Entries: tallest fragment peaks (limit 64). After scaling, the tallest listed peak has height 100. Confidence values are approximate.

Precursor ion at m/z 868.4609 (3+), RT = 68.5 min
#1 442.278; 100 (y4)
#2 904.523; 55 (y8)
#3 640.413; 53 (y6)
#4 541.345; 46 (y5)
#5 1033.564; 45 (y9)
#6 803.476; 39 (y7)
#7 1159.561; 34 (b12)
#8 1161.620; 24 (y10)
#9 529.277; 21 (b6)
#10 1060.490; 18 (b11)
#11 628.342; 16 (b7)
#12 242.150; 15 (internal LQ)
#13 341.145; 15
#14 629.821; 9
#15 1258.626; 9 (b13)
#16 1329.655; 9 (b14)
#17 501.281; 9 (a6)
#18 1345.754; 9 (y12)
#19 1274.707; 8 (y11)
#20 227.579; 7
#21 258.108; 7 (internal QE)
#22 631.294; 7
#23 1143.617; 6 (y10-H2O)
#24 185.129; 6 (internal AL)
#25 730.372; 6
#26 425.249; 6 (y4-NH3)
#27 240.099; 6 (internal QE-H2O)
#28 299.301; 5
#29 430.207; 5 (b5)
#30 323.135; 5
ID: GAGPFVVTSEDVVALQETYVVPGLR
Conf.: firm, 99%
Modified residues: none; Calculated monoisotopic mass: 2602.3643 Da; Intensity explained: 91%; Bonds covered: 14 of 24; Measured neutral mass: 2602.361 Da; Order taken from the database: G1-F5, T8-D11, P22-R25

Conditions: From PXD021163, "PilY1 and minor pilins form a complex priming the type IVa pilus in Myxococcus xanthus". Organism(s): Myxococcus xanthus DK 1622. Sample details: strain: DK1622 derivative. Enzyme: trypsin. MS/MS acquired on Q Exactive.